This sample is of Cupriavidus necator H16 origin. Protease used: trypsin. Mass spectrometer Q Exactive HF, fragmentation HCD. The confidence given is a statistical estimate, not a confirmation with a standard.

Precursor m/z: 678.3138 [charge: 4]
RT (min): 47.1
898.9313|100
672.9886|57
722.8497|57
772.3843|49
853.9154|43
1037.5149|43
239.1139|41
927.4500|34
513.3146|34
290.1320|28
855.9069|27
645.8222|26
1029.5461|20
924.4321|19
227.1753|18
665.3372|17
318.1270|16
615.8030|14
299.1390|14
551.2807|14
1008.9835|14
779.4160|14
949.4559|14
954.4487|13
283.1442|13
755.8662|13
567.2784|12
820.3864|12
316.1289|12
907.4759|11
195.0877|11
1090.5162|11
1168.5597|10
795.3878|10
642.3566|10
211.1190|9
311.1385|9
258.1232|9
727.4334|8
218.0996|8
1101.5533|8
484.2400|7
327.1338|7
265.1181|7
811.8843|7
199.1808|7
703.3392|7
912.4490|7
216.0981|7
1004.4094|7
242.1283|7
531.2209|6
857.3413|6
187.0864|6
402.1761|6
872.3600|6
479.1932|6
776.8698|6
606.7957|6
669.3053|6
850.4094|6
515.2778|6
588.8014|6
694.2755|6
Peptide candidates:
1. SGAWEYYFYVDVEGHQHEPAVAR [near certain, 99%]
Error: +0.5 ppm
Matched intensity: 48%
Protein match: Bifunctional chorismate mutase/prephenate dehydratase (pheA, Q0KDI2)
Organism: Cupriavidus necator
Marked peaks: y_5 at 513.3146, y_6 at 642.3566, y_7 at 779.4160, y_8 at 907.4759, y_10 at 1101.5533, y_10++ at 551.2807, y_11++ at 615.8030, y_12++ at 665.3372, y_13++ at 722.8497, y_14++ at 772.3843, y_15++ at 853.9154, y_16++ at 927.4500, y_17++ at 1008.9835, y_17+++ at 672.9886, y_18++ at 1090.5162, b_3 at 216.0981, b_4 at 402.1761, b_5 at 531.2209, b_7 at 857.3413, b_8 at 1004.4094, y_11-H2O++ at 606.7957, int GH at 195.0877, int AW at 258.1232, int YF-CO at 283.1442, int YY-CO at 299.1390, int YF at 311.1385, int WE at 316.1289, int YY at 327.1338, int WEY at 479.1932